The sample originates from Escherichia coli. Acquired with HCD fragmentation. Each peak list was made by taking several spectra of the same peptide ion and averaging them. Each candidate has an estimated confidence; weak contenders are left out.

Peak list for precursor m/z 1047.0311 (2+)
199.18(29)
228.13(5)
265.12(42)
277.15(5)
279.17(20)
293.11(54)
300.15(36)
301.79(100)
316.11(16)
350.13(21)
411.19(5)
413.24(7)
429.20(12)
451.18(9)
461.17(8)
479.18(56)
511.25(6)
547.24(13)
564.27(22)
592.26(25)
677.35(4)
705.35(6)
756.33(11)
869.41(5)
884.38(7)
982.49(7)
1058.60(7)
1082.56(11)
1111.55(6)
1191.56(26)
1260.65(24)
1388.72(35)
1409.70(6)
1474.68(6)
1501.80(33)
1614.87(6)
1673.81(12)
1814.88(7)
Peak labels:
mz,ion
279.17,y2+
1058.60,y9+
1260.65,y11+
1388.72,y12+
1501.80,y13+
1614.87,y14+
293.11,b2+
350.13,b3+
479.18,b4+
592.26,b5+
705.35,b6+
1191.56,b10+
1474.68,b13+
1814.88,b16+
461.17,b4-H2O+
265.12,a2+
451.18,a4+
564.27,a5+
677.35,a6+
228.13,internal NI
300.15,internal GEI
316.11,internal EGE
413.24,internal GEII
429.20,internal EGEI
511.25,internal PGENI
Possible identities: {"YEGEIIQSDRPGENILLF": 0.99}
Modified residues: none
Calculated mass: 2092.0477 Da
Share of listed intensity explained: 70%
Source protein: Lactaldehyde dehydrogenase (aldA, P25553)